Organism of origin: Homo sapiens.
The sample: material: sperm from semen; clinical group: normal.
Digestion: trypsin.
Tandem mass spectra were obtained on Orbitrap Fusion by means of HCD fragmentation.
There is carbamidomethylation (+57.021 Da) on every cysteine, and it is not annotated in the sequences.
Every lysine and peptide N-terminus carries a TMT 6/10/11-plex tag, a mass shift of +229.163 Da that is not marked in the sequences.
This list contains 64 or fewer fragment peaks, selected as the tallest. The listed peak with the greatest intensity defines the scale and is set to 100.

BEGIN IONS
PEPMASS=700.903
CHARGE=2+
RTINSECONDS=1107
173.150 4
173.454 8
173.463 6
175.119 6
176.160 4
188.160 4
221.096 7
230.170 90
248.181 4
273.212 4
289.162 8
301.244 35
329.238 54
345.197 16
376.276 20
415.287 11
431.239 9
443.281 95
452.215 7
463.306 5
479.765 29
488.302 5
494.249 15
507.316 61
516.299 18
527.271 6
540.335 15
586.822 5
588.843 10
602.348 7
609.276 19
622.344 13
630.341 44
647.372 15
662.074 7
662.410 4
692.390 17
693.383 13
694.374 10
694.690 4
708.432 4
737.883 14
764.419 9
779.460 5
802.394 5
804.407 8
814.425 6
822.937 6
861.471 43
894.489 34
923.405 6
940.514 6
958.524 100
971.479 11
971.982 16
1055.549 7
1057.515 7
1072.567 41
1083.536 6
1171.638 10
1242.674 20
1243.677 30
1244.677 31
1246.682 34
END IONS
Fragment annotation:
| m/z | ion |
|---|---|
| 958.52 | y(7)+ |
| 443.28 | b(2)+ |
| 230.17 | tag ion |
| 507.32 | y(2)+ |
| 329.24 | b(1)+ |
| 861.47 | y(6)+ |
| 1072.57 | y(8)+ |
| 301.24 | a(1)+ |
| 894.49 | b(7)+ |
| 479.77 | y(7)++ |
| 376.28 | y(1)+ |
| 692.39 | p-NH3++ |
| 540.34 | b(3)+ |
| 693.38 | y(4)+ |
| 622.34 | y(3)+ |
| 415.29 | a(2)+ |
| 764.42 | y(5)+ |
| 431.24 | y(6)++ |
| 452.22 | int PPAAD |
| 1055.55 | y(8)-NH3+ |
| 940.51 | y(7)-H2O+ |
| 779.46 | b(6)+ |
| 708.43 | b(5)+ |
Peptide: VNPPAADMK [confident]
Mods: only the fixed ones
Molecular formula: C56[13C]8H107N13[15N]2O17S
Intensity explained: 61%
Bonds covered: 8 of 8
Observed mass: 1399.791 Da
Order not shown by the fragments: none